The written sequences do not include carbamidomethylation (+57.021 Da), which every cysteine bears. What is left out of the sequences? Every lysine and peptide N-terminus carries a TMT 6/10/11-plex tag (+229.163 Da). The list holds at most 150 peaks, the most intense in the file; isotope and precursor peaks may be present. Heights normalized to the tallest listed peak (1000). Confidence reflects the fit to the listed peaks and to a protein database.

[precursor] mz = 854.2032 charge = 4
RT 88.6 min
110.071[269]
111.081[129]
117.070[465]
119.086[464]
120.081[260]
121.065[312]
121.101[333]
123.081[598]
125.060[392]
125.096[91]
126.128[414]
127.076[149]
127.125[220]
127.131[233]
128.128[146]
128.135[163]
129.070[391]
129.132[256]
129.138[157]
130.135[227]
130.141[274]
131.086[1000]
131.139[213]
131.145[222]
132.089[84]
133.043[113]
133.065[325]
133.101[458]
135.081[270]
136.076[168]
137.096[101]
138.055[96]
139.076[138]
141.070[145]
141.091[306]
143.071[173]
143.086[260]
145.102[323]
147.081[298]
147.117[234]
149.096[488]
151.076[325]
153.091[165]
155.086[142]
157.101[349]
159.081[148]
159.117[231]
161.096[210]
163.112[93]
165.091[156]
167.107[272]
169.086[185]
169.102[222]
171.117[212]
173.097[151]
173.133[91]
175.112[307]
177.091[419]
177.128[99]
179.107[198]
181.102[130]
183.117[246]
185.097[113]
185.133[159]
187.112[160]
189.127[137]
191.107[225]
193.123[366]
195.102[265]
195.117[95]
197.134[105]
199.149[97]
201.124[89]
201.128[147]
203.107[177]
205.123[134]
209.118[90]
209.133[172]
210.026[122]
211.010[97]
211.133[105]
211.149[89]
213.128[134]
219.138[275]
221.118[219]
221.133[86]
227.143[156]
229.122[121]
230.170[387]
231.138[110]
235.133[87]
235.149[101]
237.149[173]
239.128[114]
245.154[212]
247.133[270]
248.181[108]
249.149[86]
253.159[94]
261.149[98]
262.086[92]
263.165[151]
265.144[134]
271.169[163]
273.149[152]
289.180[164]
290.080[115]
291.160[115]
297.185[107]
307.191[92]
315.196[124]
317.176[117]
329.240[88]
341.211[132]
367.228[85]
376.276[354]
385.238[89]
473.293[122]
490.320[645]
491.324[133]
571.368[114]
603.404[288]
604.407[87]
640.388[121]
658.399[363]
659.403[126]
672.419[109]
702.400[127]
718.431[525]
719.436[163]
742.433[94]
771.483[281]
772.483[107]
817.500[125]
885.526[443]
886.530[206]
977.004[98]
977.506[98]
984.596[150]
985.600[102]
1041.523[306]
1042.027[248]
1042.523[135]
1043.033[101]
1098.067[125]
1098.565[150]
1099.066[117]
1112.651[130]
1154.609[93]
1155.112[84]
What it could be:
  VLESINVQMDENTLHEILCEVDLNK (0.99)
Modifications: only the fixed ones | Molecular formula: C141[13C]8H247N35[15N]2O49S2 | Share of listed intensity explained: 32% | Protein: Glycerol-3-phosphate dehydrogenase, mitochondrial (Gpd2, Q64521) | Observed mass: 3412.784 Da | Residues the ladder does not order: L2-E3, M9-H15, C19-E20
Annotated peaks:
376.276 y1
490.320 y2
603.404 y3
718.431 y4
817.500 y5
329.240 b1
571.368 b3
658.399 b4
771.483 b5
885.526 b6
984.596 b7
1112.651 b8
977.004 b15^2
1041.523 b16^2
1098.067 b17^2
1154.609 b18^2
473.293 y2-NH3
237.149 y2-NH3^2
640.388 b4-H2O
110.071 Imm-H
133.043 Imm-C(cam)
230.170 intact tag
126.128 reporter
127.125 reporter
127.131 reporter
128.128 reporter
128.135 reporter
129.132 reporter
129.138 reporter
130.135 reporter
130.141 reporter
131.139 reporter
131.145 reporter
491.324 y2 13C
604.407 y3 13C
659.403 b4 13C
719.436 y4 13C
772.483 b5 13C
886.530 b6 13C
977.506 b15^2 13C
985.600 b7 13C
1042.027 b16^2 13C
1042.523 b16^2 13C2
1043.033 b16^2 13C3
1098.565 b17^2 13C
1099.066 b17^2 13C2
1155.112 b18^2 13C

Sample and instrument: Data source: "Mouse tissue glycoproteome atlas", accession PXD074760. The sample originates from Mus musculus. Sample details: strain: C57BL/6N; material: small intestine; extract: glycopeptide enriched (ZIC-HILIC); sex: 5 male and 5 female mice plus pooled reference in one TMT set. The sample was digested using trypsin. Instrument = Orbitrap Exploris 240; fragmentation = HCD.